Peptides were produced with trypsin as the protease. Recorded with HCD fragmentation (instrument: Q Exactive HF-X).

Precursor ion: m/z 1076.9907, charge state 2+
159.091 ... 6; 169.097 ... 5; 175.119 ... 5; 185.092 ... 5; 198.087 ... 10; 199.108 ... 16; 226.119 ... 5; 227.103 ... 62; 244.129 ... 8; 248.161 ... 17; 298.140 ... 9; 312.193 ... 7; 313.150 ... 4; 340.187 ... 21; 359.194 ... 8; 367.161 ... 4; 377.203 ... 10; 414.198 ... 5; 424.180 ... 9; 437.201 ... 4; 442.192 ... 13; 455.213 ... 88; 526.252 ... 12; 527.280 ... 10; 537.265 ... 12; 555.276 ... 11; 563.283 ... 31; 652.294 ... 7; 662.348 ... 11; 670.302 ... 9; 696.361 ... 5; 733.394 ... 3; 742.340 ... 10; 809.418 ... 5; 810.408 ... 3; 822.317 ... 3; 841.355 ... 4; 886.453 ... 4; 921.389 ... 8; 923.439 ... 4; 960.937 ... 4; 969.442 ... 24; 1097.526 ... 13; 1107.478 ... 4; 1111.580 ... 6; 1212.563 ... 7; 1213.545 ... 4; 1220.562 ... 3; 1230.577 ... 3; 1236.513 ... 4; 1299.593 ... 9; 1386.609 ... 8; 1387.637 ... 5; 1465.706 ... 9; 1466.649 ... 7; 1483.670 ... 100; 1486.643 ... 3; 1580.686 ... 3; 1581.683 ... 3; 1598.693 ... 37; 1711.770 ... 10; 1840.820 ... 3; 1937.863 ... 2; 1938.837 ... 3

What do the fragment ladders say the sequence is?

Since the precursor at m/z 1076.9907 has charge 2+, its neutral mass is 2151.967 Da.

Here is the y series, read from the C-terminus and starting from water plus a proton (19.018):
y2 248.161: +229.143 = a gap that may be K + T (this step gives no order)
y3 377.203: +129.042 = E
y4 563.283: +186.080 = W
y5 662.348: +99.065 = V
y6 809.418: +147.070 = F
y? 1097.526: +288.108 = a gap (residues unknown)
y? 1212.563: +115.037 = D
y? 1299.593: +87.030 = S
y? 1386.609: +87.016 = S
y? 1483.670: +97.061 = P
y? 1598.693: +115.023 = D
y? 1711.770: +113.077 = L/I
y? 1840.820: +129.050 = E
y? 1937.863: +97.043 = P
Last y -> MH+ (whole peptide): 215.11 = a gap that may be K + S (this step gives no order)

b series, N-terminal residue first, counted from a proton (1.007):
b? 313.150: +312.143 = a gap (residues unknown)
b? 442.192: +129.042 = E
b? 555.276: +113.084 = L/I
b? 670.302: +115.026 = D

That gives [215.11 Da]PELDPSSD[288.108 Da]FVWE[229.143 Da]; these steps do not settle the rest. Each L may be isoleucine.

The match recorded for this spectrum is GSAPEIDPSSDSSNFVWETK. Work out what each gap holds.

The gap of 215.11 is GSA, calculated 215.091.
The gap of 288.108 is SSN, calculated 288.107.
The gap of 229.143 is TK, calculated 229.143.
Total: 2151.960 Da calculated, 2151.967 Da from the precursor.

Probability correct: 99%
Marked peaks: 159.091: imm. W; 169.097: internal AP; 185.092: internal PS; 198.087: b3-H2O; 199.108: internal PE-CO; 227.103: internal PE; 248.161: y2; 298.140: internal APE; 313.150: b4; 340.187: internal PEI; 359.194: y3-H2O; 377.203: y3; 414.198: a5; 424.180: b5-H2O; 442.192: b5; 455.213: internal PEID; 527.280: a6; 537.265: b6-H2O; 555.276: b6; 563.283: y4; 652.294: b7-H2O; 662.348: y5; 670.302: b7; 742.340: y13^2; 809.418: y6; 960.937: y17-NH3^2; 969.442: y17^2; 1097.526: y9; 1212.563: y10; 1299.593: y11; 1386.609: y12; 1466.649: y13-NH3; 1483.670: y13; 1580.686: y14-H2O; 1581.683: y14-NH3; 1598.693: y14; 1711.770: y15; 1840.820: y16; 1937.863: y17